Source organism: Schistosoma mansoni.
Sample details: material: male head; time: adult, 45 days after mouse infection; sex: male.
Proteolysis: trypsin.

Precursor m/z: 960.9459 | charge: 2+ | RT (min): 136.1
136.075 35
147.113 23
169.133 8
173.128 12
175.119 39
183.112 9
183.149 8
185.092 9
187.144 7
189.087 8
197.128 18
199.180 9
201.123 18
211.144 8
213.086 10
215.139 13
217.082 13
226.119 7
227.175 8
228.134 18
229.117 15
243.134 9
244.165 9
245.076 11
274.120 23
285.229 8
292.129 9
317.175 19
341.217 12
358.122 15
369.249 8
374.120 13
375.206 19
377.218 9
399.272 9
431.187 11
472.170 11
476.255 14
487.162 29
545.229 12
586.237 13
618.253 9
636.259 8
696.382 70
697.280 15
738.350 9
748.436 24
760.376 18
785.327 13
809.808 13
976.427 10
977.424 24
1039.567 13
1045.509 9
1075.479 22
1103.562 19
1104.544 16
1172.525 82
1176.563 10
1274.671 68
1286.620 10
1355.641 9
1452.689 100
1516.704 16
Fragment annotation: y1+ +K (147.113), y3+ +PM (375.206), y4+ +T (476.255), y6+ +FD (738.350), y9+ +SSY (1075.479), y10+ +P (1172.525), b2+ +SE (217.082), b6+ (636.259), b5-NH3+ (472.170), b6-H2O+ (618.253), a2+ (189.087), int(PSSYFD) (697.280), imm Y (136.075)
Matches:
1. SETGNFIPSSYFDTPMK (90%)
Calculated mass: 1919.8611 Da
Mass error: +8.4 ppm
Protein match: Large ribosomal subunit protein bL28m (G4VER2)
Organism: Schistosoma mansoni
Stretches of unproven order: S1-E2, T3-F6, S9-Y11, F12-D13, P15-M16